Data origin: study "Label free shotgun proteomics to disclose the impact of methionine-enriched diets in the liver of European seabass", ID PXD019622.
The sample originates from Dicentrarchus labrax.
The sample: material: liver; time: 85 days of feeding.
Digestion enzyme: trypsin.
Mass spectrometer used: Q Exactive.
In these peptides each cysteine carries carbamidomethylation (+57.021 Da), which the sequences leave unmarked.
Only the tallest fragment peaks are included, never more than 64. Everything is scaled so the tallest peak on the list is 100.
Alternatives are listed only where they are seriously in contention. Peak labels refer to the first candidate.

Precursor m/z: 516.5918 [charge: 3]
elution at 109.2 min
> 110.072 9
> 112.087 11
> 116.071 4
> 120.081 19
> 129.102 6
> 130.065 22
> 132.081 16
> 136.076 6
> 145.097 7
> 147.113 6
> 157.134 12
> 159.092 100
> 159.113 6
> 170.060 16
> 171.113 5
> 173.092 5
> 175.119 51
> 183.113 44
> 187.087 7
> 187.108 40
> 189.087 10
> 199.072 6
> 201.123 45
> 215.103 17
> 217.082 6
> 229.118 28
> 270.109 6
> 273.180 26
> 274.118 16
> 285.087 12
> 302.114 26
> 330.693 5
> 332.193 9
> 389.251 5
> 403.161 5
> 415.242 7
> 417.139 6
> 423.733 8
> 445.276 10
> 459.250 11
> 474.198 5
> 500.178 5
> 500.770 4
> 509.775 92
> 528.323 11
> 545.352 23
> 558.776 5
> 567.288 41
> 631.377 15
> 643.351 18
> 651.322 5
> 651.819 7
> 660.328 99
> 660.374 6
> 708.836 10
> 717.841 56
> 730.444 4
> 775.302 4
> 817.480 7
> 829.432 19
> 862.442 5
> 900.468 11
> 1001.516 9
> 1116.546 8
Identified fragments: 175.119: y1 +R, 545.352: y4 +LTR, 273.180: y4²⁺, 660.374: y5 +D, 330.693: y5²⁺, 423.733: y6²⁺ +W, 459.250: y7²⁺ +A, 509.775: y8²⁺ +T, 567.288: y9²⁺ +D, 660.328: y10²⁺ +W, 717.841: y11²⁺ +D, 229.118: b2 +LD, 415.242: y3-NH3, 528.323: y4-NH3, 643.351: y5-NH3, 829.432: y6-NH3, 900.468: y7-NH3, 1001.516: y8-NH3, 500.770: y8-H2O²⁺, 1116.546: y9-NH3, 558.776: y9-NH3²⁺, 651.322: y10-H2O²⁺, 651.819: y10-NH3²⁺, 708.836: y11-H2O²⁺, 201.123: a2, 145.097: int(TA-CO), 173.092: int(TA), 189.087: int(DT-CO), 199.072: int(DT-H2O), 217.082: int(DT), 274.118: int(DW-CO), 302.114: int(DW), 403.161: int(WDT), 417.139: int(DWD), 474.198: int(WDTA), 112.087: immonium R-NH3, 159.092: immonium W
Interpretation: LDWDTAWDLTRR (near certain)
Mods: none
Molecular formula: C69H102N20O21
Theoretical neutral mass: 1546.7528 Da
Error: +0.5 ppm
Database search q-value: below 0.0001
From protein: Alpha-1,4 glucan phosphorylase (pygl, A0A8C4IMS3)
Taxon: Dicentrarchus labrax
Neutral mass: 1546.754 Da
Residues whose order the peaks leave open: L9-R11